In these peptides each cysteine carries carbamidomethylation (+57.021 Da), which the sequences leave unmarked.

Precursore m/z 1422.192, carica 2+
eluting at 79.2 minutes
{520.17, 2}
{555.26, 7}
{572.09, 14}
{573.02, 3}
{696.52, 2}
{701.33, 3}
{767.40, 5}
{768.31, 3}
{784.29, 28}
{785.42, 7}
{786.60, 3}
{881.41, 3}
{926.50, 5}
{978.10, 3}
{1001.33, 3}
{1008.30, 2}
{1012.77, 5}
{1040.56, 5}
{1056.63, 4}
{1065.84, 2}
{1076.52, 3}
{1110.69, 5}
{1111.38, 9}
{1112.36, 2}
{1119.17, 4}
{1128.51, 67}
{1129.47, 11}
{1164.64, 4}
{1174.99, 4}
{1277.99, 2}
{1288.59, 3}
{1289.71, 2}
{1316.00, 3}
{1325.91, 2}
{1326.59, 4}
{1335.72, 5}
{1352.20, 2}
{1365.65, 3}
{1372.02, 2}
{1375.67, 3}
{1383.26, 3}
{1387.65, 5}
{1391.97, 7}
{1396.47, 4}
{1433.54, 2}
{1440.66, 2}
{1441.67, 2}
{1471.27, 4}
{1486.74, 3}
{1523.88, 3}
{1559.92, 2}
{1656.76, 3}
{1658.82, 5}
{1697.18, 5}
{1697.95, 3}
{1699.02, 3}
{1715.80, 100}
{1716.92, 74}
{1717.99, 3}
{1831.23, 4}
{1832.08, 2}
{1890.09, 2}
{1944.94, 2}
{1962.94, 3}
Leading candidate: NWRDPDQTDGLGLSYLSSHIANVER
Confidence: very likely
Calculated mass: 2842.3634 Da
Bonds covered: 7 of 24
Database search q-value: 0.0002
Protein: Gelsolin (GSN, P06396)
Stretches of unproven order: N1-D4, P5-D6, Q7-D9, L11-L13, Y15-H19, I20-R25
Peaks accounted for:
555.26 → b(4)-NH3+
572.09 → b(4)+
573.02 → b(4)+ M+1
701.33 → y(6)+
767.40 → b(6)-NH3+
768.31 → b(6)-NH3+ M+1
784.29 → b(6)+
785.42 → b(6)+ M+1
1111.38 → b(9)-NH3+
1112.36 → b(9)-NH3+ M+1
1128.51 → b(9)+
1129.47 → b(9)+ M+1
1288.59 → y(11)+
1289.71 → y(11)+ M+1
1375.67 → y(12)+
1440.66 → a(13)+
1658.82 → y(15)+
1715.80 → y(16)+
1716.92 → y(16)+ M+1

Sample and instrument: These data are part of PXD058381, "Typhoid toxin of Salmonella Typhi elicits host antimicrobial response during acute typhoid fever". Material from Homo sapiens was analysed. Sample details: material: blood plasma, immunodepleted of 14 abundant proteins. Enzymatic digestion was performed using trypsin. MS instrument: LTQ Orbitrap Elite | fragmentation: CID. The fragment scans are low resolution (about ±0.5 m/z).